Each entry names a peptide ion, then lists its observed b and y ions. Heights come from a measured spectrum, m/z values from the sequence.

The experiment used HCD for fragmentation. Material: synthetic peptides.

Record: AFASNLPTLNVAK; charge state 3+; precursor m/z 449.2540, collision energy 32
• m/z:147.113 | i:17 | assignment:y1
• m/z:218.150 | i:26 | assignment:y2
• m/z:219.113 | i:100 | assignment:b2
• m/z:290.150 | i:15 | assignment:b3
• m/z:317.218 | i:14 | assignment:y3
• m/z:371.727 | i:6 | assignment:y7²⁺
• m/z:377.182 | i:3 | assignment:b4
• m/z:431.261 | i:24 | assignment:y4
• m/z:491.225 | i:3 | assignment:b5
• m/z:544.345 | i:16 | assignment:y5
• m/z:604.309 | i:3 | assignment:b6
• m/z:645.393 | i:10 | assignment:y6
• m/z:742.446 | i:23 | assignment:y7
• m/z:969.573 | i:1 | assignment:y9

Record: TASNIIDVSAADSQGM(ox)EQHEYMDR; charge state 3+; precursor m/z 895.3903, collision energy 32
• m/z:173.092 | i:100 | assignment:b2
• m/z:175.119 | i:73 | assignment:y1
• m/z:260.124 | i:18 | assignment:b3
• m/z:290.146 | i:19 | assignment:y2
• m/z:357.150 | i:21 | assignment:y5²⁺
• m/z:374.167 | i:66 | assignment:b4
• m/z:421.186 | i:38 | assignment:y3
• m/z:487.251 | i:97 | assignment:b5
• m/z:584.250 | i:80 | assignment:y4
• m/z:600.335 | i:15 | assignment:b6
• m/z:656.258 | i:20 | assignment:y10²⁺
• m/z:713.292 | i:52 | assignment:y5
• m/z:763.804 | i:46 | assignment:y12²⁺
• m/z:821.317 | i:29 | assignment:y13²⁺
• m/z:850.351 | i:63 | assignment:y6
• m/z:856.836 | i:27 | assignment:y14²⁺
• m/z:892.354 | i:42 | assignment:y15²⁺
• m/z:935.870 | i:89 | assignment:y16²⁺
• m/z:978.410 | i:33 | assignment:y7
• m/z:985.404 | i:40 | assignment:y17²⁺
• m/z:1042.918 | i:78 | assignment:y18²⁺
• m/z:1099.460 | i:65 | assignment:y19²⁺
• m/z:1107.452 | i:34 | assignment:y8
• m/z:1156.002 | i:10 | assignment:y20²⁺
• m/z:1245.596 | i:10 | assignment:b13
• m/z:1254.488 | i:10 | assignment:y9
• m/z:1311.509 | i:43 | assignment:y10
• m/z:1526.600 | i:24 | assignment:y12
• m/z:1641.627 | i:23 | assignment:y13
• m/z:1712.664 | i:17 | assignment:y14
• m/z:1870.733 | i:9 | assignment:y16

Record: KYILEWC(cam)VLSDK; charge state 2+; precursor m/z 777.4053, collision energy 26
• m/z:147.113 | i:25 | assignment:y1
• m/z:262.140 | i:13 | assignment:y2
• m/z:292.166 | i:33 | assignment:b2
• m/z:349.172 | i:41 | assignment:y3
• m/z:405.250 | i:50 | assignment:b3
• m/z:462.256 | i:23 | assignment:y4
• m/z:518.334 | i:34 | assignment:b4
• m/z:647.376 | i:30 | assignment:b5
• m/z:721.355 | i:41 | assignment:y6
• m/z:833.456 | i:11 | assignment:b6
• m/z:907.434 | i:60 | assignment:y7
• m/z:1036.477 | i:78 | assignment:y8
• m/z:1092.555 | i:11 | assignment:b8
• m/z:1149.561 | i:100 | assignment:y9
• m/z:1205.639 | i:24 | assignment:b9
• m/z:1262.645 | i:86 | assignment:y10
• m/z:1292.671 | i:10 | assignment:b10
• m/z:1425.708 | i:55 | assignment:y11

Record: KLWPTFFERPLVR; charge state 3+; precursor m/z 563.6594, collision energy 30
• m/z:175.119 | i:6 | assignment:y1
• m/z:242.186 | i:7 | assignment:b2
• m/z:320.716 | i:1 | assignment:y5²⁺
• m/z:428.266 | i:9 | assignment:b3
• m/z:484.324 | i:2 | assignment:y4
• m/z:532.306 | i:2 | assignment:y8²⁺
• m/z:582.830 | i:3 | assignment:y9²⁺
• m/z:631.356 | i:95 | assignment:y10²⁺
• m/z:640.425 | i:1 | assignment:y5
• m/z:708.395 | i:1 | assignment:b11²⁺
• m/z:724.396 | i:100 | assignment:y11²⁺
• m/z:757.930 | i:1 | assignment:b12²⁺
• m/z:780.938 | i:58 | assignment:y12²⁺

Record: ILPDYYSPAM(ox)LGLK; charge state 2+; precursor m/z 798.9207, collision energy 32
• m/z:147.113 | i:9 | assignment:y1
• m/z:227.175 | i:20 | assignment:b2
• m/z:260.197 | i:4 | assignment:y2
• m/z:317.218 | i:10 | assignment:y3
• m/z:373.217 | i:2 | assignment:y7²⁺
• m/z:416.733 | i:2 | assignment:y8²⁺
• m/z:430.302 | i:13 | assignment:y4
• m/z:439.255 | i:2 | assignment:b4
• m/z:577.338 | i:7 | assignment:y5
• m/z:602.318 | i:1 | assignment:b5
• m/z:648.375 | i:4 | assignment:y6
• m/z:685.837 | i:66 | assignment:y12²⁺
• m/z:742.379 | i:5 | assignment:y13²⁺
• m/z:745.428 | i:95 | assignment:y7
• m/z:765.382 | i:1 | assignment:b6
• m/z:832.460 | i:100 | assignment:y8
• m/z:995.523 | i:66 | assignment:y9
• m/z:1158.586 | i:46 | assignment:y10
• m/z:1273.613 | i:37 | assignment:y11
• m/z:1370.666 | i:36 | assignment:y12

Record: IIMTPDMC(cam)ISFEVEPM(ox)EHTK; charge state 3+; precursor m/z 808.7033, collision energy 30
• m/z:147.113 | i:3 | assignment:y1
• m/z:227.175 | i:98 | assignment:b2
• m/z:248.160 | i:6 | assignment:y2
• m/z:358.216 | i:13 | assignment:b3
• m/z:379.679 | i:10 | assignment:y6²⁺
• m/z:385.219 | i:16 | assignment:y3
• m/z:459.264 | i:10 | assignment:b4
• m/z:514.262 | i:6 | assignment:y4
• m/z:631.790 | i:2 | assignment:y10²⁺
• m/z:661.297 | i:4 | assignment:y5
• m/z:675.306 | i:1 | assignment:y11²⁺
• m/z:758.350 | i:100 | assignment:y6
• m/z:802.384 | i:2 | assignment:b7
• m/z:811.863 | i:2 | assignment:y13²⁺
• m/z:877.383 | i:4 | assignment:y14²⁺
• m/z:887.393 | i:33 | assignment:y7
• m/z:934.897 | i:2 | assignment:y15²⁺
• m/z:962.414 | i:6 | assignment:b8
• m/z:983.423 | i:47 | assignment:y16²⁺
• m/z:986.461 | i:28 | assignment:y8
• m/z:1033.947 | i:15 | assignment:y17²⁺
• m/z:1099.467 | i:10 | assignment:y18²⁺
• m/z:1115.504 | i:20 | assignment:y9
• m/z:1262.572 | i:19 | assignment:y10
• m/z:1349.604 | i:39 | assignment:y11
• m/z:1462.688 | i:11 | assignment:y12
• m/z:1622.719 | i:5 | assignment:y13

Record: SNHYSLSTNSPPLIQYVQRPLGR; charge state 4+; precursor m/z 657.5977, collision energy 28
• m/z:175.119 | i:3 | assignment:y1
• m/z:202.082 | i:2 | assignment:b2
• m/z:232.140 | i:1 | assignment:y2
• m/z:339.141 | i:3 | assignment:b3
• m/z:442.277 | i:24 | assignment:y4
• m/z:445.704 | i:2 | assignment:b8²⁺
• m/z:480.621 | i:6 | assignment:y12³⁺
• m/z:502.204 | i:5 | assignment:b4
• m/z:502.725 | i:4 | assignment:b9²⁺
• m/z:512.972 | i:100 | assignment:y13³⁺
• m/z:541.982 | i:4 | assignment:y14³⁺
• m/z:546.241 | i:15 | assignment:b10²⁺
• m/z:558.817 | i:5 | assignment:y9²⁺
• m/z:589.237 | i:4 | assignment:b5
• m/z:671.901 | i:7 | assignment:y11²⁺
• m/z:702.321 | i:10 | assignment:b6
• m/z:720.428 | i:99 | assignment:y12²⁺
• m/z:768.954 | i:78 | assignment:y13²⁺
• m/z:789.353 | i:7 | assignment:b7
• m/z:812.470 | i:21 | assignment:y14²⁺
• m/z:869.492 | i:12 | assignment:y15²⁺
• m/z:890.400 | i:4 | assignment:b8
• m/z:1004.443 | i:5 | assignment:b9
• m/z:1091.475 | i:9 | assignment:b10